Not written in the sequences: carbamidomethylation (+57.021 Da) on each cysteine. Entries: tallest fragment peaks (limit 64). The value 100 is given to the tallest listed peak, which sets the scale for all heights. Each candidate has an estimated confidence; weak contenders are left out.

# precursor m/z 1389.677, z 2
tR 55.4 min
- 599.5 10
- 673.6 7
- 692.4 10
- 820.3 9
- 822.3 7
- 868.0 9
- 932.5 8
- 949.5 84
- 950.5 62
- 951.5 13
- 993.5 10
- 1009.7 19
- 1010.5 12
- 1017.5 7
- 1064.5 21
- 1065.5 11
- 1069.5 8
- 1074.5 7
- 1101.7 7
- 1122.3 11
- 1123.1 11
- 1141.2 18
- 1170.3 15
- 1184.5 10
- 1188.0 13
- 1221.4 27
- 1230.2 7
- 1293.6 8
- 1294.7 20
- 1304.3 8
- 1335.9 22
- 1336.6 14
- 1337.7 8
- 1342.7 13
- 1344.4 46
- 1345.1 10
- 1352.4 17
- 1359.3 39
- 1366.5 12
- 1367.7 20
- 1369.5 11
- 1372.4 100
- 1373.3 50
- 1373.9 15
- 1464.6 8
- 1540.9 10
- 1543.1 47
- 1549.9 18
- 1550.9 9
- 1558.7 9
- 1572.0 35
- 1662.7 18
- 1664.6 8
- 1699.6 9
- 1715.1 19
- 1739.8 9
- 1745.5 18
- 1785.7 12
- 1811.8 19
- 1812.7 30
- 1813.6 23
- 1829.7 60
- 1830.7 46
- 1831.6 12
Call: CCTLPEAQRLPCVEDYLSAILNR (prob. 0.90)
Mods: only the fixed ones | Theoretical neutral mass: 2777.3299 Da | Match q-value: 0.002 | Protein: Albumin (Alb, P02770) | Residues: 461-483 | Precursor neutral mass: 2777.339 Da | Order taken from the database: C1-P5, A7-R9, P11-E14, Y16-L17, S18-R23
Explained peaks: {"949.5": "y8", "950.5": "y8 isotope", "1829.7": "b15", "1830.7": "b15 isotope", "1812.7": "b15-NH3", "1813.6": "b15-NH3 isotope", "1064.5": "y9", "1009.7": "y17++", "1811.8": "b15-H2O", "1662.7": "y14", "1549.9": "y13", "1065.5": "y9 isotope", "1550.9": "y13 isotope", "932.5": "y8-NH3 or a8", "1293.6": "b22-H2O++", "673.6": "y6", "1074.5": "y18++"}

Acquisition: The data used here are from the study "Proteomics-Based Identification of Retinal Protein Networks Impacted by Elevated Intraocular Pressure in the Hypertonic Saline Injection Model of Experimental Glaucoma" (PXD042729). The sample derives from Rattus norvegicus. The sample: strain: Brown Norway; material: retina. The sample was digested using trypsin. Data acquired on LTQ Orbitrap Velos. Fragment m/z values are accurate only to about 0.5.